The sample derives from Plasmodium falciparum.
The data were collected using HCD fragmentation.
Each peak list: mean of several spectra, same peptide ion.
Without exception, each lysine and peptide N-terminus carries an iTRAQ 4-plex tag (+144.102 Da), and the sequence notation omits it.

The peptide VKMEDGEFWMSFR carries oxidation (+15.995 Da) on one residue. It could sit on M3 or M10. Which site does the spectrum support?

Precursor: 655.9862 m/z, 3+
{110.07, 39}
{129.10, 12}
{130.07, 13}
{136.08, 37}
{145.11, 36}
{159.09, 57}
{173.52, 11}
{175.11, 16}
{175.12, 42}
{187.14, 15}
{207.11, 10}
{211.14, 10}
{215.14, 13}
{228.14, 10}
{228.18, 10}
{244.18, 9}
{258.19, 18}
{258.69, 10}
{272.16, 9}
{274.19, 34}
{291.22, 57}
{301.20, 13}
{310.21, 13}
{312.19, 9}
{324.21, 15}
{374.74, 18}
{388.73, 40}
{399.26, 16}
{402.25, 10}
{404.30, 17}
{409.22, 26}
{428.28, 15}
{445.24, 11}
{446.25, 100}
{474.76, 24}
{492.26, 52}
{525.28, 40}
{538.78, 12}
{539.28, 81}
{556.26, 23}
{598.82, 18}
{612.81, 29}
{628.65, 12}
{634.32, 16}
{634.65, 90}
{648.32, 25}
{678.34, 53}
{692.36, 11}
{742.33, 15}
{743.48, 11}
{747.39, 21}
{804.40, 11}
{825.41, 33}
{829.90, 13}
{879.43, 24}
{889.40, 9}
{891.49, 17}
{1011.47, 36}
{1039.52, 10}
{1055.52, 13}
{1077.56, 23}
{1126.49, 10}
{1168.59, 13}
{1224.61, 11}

b4 2+ at 388.73, b5 2+ at 446.25 and b7 2+ at 539.28: consistent with M10, not with M3. The peptide is VKMEDGEFWM(+15.99)SFR; the site is M10.

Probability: 0.95
Labelled peaks: whole tag = 145.11; imm(W) = 159.09; y1 = 175.12; b1 = 244.18; b2 2+ = 258.69; b3 2+ = 324.21; b4 2+ = 388.73; y3 = 409.22; b5 2+ = 446.25; b6 2+ = 474.76; y4-CH4SO = 492.26; b7 2+ = 539.28; y4 = 556.26; b8 2+ = 612.81; prec-CH4SO 3+ = 634.65; internal-KMED = 648.32; y5-CH4SO = 678.34; y5 = 742.33; y6-CH4SO = 825.41; y6 = 889.40; b5 = 891.49; y8-CH4SO = 1011.47; b7 = 1077.56; y9-CH4SO = 1126.49; b8 = 1224.61